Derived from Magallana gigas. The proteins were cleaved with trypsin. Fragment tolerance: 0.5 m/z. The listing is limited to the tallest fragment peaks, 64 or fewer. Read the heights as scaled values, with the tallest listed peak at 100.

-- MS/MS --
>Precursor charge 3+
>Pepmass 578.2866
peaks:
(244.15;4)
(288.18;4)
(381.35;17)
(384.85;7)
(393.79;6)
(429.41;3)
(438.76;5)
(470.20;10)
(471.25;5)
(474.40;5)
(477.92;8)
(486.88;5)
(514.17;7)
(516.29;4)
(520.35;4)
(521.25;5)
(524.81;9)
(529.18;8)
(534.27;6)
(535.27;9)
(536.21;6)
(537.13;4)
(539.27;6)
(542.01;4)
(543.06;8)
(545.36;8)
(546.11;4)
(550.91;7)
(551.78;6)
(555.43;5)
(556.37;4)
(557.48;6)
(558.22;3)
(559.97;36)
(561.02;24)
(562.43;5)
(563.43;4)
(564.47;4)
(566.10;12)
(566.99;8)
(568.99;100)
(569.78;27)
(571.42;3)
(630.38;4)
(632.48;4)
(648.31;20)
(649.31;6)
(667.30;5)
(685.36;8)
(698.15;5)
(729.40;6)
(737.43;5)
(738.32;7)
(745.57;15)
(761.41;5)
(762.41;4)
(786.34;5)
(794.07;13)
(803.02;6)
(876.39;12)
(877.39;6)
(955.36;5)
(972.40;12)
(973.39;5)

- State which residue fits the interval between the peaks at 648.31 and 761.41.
  The spacing of 113.10 matches leucine or isoleucine (L/I), whose residue mass is 113.08.

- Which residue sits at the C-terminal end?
  K, that is, lysine.

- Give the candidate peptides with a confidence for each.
  SRPESQTADLSEREK
Assignment confidence: very strong

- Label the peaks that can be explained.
  648.31 is y5, 761.41 is y6, 381.35 is y6++, 876.39 is y7, 438.76 is y7++, 474.40 is y8++, 524.81 is y9++, 745.57 is y13++, 244.15 is b2, 470.20 is b4, 685.36 is b6, 786.34 is b7, 393.79 is b7++, 972.40 is b9, 729.40 is b13++, 794.07 is b14++, 539.27 is b5-H2O, 667.30 is b6-H2O, 649.31 is y5 M+1, 877.39 is y7 M+1, 973.39 is b9 M+1

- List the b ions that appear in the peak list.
  b2, b4, b6, b7, b9, b13 and b14.

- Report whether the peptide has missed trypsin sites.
  It contains 1, located after R13.